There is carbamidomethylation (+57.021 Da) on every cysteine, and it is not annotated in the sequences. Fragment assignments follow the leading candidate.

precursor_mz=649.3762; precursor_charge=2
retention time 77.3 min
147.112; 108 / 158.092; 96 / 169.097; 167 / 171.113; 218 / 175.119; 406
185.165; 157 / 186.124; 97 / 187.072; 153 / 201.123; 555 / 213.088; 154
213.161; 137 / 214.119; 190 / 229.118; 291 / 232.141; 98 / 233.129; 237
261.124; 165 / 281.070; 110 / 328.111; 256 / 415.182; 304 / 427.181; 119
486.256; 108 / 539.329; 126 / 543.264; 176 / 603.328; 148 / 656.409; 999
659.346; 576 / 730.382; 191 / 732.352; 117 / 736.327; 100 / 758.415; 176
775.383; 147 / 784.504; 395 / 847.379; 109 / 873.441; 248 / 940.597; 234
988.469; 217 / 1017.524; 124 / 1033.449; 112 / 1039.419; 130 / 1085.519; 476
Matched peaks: y1+ +R = 175.12 | y6+ = 656.41 | y7+ +K = 784.50 | y9+ +GV = 940.60 | b2+ +DL = 229.12 | b4+ +EG = 415.18 | y1-NH3+ = 158.09 | a2+ = 201.12
Interpretation: DLEGVKPAVLTR
Certainty: 99%
Mods: none; Chemical formula: C57H100N16O18; Error: -1.8 ppm; Precursor neutral mass: 1296.738 Da; Order taken from the database: D1-L2, P7-T11
Likely co-fragmented peptide: VNPDDVGGEALGR, 2+, precursor 649.82. Ions: b2+ = 214.12 | y2+ = 232.14 | y7+ = 659.35 | y8+ = 758.42 | y9+ = 873.44 | y10+ = 988.47 | y11+ = 1085.52

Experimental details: The sample was taken from Rattus norvegicus. Sample details: strain: Sprague-Dawley; material: liver; treatment: disulfiram; dose: 100 mg/kg body weight; medium: standard diet; time: 12 weeks. Proteins were cut into peptides with trypsin. Fragmentation by HCD; spectra measured on Q Exactive.